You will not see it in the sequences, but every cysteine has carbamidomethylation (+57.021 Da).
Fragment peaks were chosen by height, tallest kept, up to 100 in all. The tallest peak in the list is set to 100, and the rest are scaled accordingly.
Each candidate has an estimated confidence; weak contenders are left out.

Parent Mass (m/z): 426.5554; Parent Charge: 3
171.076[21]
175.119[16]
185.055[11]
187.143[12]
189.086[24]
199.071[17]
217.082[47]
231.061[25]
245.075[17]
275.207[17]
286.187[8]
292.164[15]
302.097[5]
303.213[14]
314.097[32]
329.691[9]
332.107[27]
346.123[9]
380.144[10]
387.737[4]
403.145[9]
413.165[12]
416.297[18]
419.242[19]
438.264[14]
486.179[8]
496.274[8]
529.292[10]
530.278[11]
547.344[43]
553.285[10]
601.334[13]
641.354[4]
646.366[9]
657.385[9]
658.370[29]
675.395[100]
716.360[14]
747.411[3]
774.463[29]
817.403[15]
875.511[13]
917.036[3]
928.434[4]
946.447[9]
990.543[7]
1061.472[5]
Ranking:
- TADDTVQMIRK | 0.99
Modified residues: none | Elemental formula: C52H92N16O19S | Calculated mass: 1276.6445 Da | Cleavages seen: 8 of 10 | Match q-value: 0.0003 | Stretches of unproven order: T1-A2, R10-K11
Peaks accounted for:
y2: 303.213
y3: 416.297
y4: 547.344
y5: 675.395
y6: 774.463
y6 2+: 387.737
y7: 875.511
y7 2+: 438.264
y8: 990.543
y9 2+: 553.285
b4: 403.145
y2-NH3: 286.187
y5-NH3: 658.370
y5-NH3 2+: 329.691
b5-H2O: 486.179
int DT-CO: 189.086
int DT-H2O: 199.071
int DT: 217.082
int DD: 231.061
int ADD: 302.097
int DDT-H2O: 314.097
int DDT: 332.107
int QMIR: 529.292

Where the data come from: In terms of species, the sample is from Salmo salar. Recorded for this sample: material: blood plasma. The protease used was trypsin. Which instrument? Q Exactive.